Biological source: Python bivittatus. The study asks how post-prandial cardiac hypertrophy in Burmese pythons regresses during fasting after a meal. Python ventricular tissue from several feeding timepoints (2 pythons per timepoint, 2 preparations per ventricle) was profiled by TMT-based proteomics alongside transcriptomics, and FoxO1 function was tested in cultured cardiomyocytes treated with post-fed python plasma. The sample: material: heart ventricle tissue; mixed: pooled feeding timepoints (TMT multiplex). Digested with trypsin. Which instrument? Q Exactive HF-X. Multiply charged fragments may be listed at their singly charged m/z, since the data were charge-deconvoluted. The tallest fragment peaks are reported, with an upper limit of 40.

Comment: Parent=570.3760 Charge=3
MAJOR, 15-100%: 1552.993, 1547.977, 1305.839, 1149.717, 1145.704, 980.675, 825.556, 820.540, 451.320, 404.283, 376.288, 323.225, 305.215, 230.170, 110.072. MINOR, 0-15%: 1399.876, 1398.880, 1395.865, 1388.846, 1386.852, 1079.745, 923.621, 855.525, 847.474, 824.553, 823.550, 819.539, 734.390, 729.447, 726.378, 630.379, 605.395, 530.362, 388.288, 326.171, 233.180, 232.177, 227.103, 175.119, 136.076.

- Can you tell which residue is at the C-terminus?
  That is lysine (K).

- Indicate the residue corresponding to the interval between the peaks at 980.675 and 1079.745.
  Observed 99.070, residue mass 99.068, matched to valine (V).

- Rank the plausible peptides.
  (+304.21)-VPEVPK(+304.21)K(+304.21), probability 0.90

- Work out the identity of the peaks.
  b(1)	404.28
y(6)	1305.84
y(3)	980.68
a(1)	376.29
tag ion	305.22
y(1)	451.32
b(3)	630.38
y(4)	1079.75
b(4)	729.45
internal-PEV	326.17
internal-PEVPK(+304.21)	855.53